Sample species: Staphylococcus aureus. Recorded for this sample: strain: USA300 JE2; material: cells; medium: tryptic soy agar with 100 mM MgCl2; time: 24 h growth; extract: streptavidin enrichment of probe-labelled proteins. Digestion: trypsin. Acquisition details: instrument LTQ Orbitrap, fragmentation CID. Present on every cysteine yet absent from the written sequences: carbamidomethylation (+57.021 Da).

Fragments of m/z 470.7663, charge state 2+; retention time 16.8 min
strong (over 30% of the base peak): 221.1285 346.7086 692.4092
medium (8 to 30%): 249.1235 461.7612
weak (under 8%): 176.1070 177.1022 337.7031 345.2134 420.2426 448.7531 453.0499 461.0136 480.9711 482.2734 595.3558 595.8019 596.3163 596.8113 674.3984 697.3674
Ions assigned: 221.1285: a2, 249.1235: b2, 337.7031: y6-H2O²⁺, 345.2134: y3, 346.7086: y6²⁺, 420.2426: y7²⁺, 461.7612: prec-H2O²⁺, 482.2734: y4, 595.3558: y5, 596.3163: b5, 674.3984: y6-H2O, 692.4092: y6, 697.3674: b6
Sequence: TFPLHTPK
Confidence: very strong, 99%
Elemental formula: C45H69N11O11; Monoisotopic mass: 939.5178 Da; Intensity explained: 94%; Backbone bonds with an ion: 6 of 7; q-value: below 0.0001; Residues the ladder does not order: P7-K8